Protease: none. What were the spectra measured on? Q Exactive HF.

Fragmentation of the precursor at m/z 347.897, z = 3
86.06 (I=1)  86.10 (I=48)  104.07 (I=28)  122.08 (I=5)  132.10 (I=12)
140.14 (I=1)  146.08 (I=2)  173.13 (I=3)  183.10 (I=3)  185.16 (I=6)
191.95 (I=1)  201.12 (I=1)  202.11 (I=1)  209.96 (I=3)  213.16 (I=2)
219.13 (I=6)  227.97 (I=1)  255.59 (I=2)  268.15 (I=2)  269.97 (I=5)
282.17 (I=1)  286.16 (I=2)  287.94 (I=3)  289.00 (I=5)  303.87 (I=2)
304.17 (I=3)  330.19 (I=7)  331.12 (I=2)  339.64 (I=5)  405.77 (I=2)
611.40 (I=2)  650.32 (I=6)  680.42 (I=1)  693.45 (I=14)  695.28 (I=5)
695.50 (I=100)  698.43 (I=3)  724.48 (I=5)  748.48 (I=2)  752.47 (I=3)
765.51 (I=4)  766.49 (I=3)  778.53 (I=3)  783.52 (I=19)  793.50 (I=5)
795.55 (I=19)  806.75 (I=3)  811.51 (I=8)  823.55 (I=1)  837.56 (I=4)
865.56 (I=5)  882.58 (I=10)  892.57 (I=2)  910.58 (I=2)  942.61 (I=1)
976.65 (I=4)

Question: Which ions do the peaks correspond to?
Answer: 132.10 y1 +L; 219.13 y2 +S; 942.61 y8; 213.16 b2 +VI; 611.40 b5 +RKN; 724.48 b6 +I; 823.55 b7 +V; 910.58 b8 +S; 201.12 y2-H2O; 811.51 y7-H2O; 892.57 b8-H2O; 185.16 a2; 795.55 a7; 882.58 a8; 86.10 imm(L/I)

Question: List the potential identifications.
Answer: {"VIRKNIVSL": 0.99}

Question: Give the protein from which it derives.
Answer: Stalled ribosome sensor GCN1 (GCN1, Q92616, Homo sapiens), residues 2422 to 2430.

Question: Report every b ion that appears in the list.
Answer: b2, b5, b6, b7 and b8.